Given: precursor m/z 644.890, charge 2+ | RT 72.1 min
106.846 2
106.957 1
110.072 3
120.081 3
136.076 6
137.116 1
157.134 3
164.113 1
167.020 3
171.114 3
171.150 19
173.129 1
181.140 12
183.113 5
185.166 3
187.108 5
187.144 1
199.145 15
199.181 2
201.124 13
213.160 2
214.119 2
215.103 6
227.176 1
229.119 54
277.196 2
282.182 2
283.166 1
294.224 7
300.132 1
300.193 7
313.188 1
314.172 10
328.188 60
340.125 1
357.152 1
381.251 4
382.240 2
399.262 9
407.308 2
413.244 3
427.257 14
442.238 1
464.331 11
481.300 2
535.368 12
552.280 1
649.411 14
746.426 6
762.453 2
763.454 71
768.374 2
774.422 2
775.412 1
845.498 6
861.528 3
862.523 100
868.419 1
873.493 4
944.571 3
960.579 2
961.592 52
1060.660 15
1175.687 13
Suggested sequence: IDVVVNNAGILR[+6.0201] (near certain, 99%)
Modifications: a heavy SILAC label on R12; Elemental formula: C50[13C]6H99N17O17; Share of listed intensity explained: 89%; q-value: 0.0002; Species: Homo sapiens; Measured neutral mass: 1287.765 Da
Ions assigned: y1 (181.140); y2 (294.224); y3 (407.308); y4 (464.331); y5 (535.368); y6 (649.411); y7 (763.454); y8 (862.523); y9 (961.592); y9++ (481.300); y10 (1060.660); y11 (1175.687); b2 (229.119); b3 (328.188); b4 (427.257); y1-NH3 (164.113); y2-NH3 (277.196); y7-NH3 (746.426); y8-NH3 (845.498); y9-NH3 (944.571); a2 (201.124); a3 (300.193); a4 (399.262); int(GI) (171.114); int(VV-CO) (171.150); int(DV-CO) (187.108); int(VV) (199.145); int(IL-CO) (199.181); int(VN) (214.119); int(DV) (215.103); int(IL) (227.176); int(NNA) (300.132); int(VVN) (313.188); int(DVV) (314.172); int(NNAG) (357.152); int(DVVV) (413.244)

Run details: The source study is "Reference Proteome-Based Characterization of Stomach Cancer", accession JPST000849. The sample under study is from Homo sapiens. Experimental condition: strain: SNU-16; material: cells; health: stomach cancer; fraction: fraction 6. The protease here was trypsin. Instrument: Q Exactive, HCD.